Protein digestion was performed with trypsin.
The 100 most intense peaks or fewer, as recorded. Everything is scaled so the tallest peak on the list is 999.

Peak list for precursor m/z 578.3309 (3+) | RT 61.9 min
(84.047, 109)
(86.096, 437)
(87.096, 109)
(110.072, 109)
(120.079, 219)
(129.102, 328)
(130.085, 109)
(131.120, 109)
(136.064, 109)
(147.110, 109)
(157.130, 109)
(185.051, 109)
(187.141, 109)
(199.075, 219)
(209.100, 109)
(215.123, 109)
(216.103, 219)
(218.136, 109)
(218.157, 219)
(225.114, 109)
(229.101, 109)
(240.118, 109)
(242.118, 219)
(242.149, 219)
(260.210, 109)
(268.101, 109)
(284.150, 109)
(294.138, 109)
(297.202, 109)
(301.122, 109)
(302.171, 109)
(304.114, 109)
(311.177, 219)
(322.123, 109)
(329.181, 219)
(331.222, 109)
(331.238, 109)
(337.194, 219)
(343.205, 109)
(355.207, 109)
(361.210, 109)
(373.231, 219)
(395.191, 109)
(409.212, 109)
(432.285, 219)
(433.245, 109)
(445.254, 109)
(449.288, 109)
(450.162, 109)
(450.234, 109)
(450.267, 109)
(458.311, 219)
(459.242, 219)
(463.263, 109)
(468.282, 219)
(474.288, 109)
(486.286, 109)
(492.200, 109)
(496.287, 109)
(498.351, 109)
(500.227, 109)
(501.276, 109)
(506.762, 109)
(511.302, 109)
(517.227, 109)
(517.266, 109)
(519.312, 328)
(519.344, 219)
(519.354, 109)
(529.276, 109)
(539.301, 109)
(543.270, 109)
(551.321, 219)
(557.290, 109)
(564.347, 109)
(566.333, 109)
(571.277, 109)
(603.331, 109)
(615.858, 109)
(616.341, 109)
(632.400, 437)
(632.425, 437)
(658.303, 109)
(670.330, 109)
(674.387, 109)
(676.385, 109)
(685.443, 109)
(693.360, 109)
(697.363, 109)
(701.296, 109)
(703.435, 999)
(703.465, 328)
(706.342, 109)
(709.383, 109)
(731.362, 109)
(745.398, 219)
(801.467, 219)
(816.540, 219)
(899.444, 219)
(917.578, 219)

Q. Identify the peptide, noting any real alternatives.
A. IQSLSESATIAISTLAK
P(correct): 99%

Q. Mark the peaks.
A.
* 86.096 = immonium L/I
* 129.102 = y1-H2O
* 130.085 = y1-NH3
* 242.149 = b2
* 302.171 = int(IST)
* 304.114 = int(SES)
* 311.177 = b3-H2O
* 329.181 = b3
* 331.238 = y3
* 432.285 = y4
* 486.286 = y10-NH3++
* 519.312 = y5
* 632.400 = y6
* 703.435 = y7
* 899.444 = b9-H2O
* 917.578 = y9

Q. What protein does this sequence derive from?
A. Aminotransferase (RGC53_05650, A0AAW8XHL7, Helicobacter pylori), residues 7 to 23 (other genes whose proteins hold it: 11).

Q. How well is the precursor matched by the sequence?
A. Theory gives m/z 578.3279; the error is then +5.2 ppm.

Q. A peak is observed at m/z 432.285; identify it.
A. Ion y4 is the peak at m/z 432.285: the last 4 residues (TLAK), charge 1+.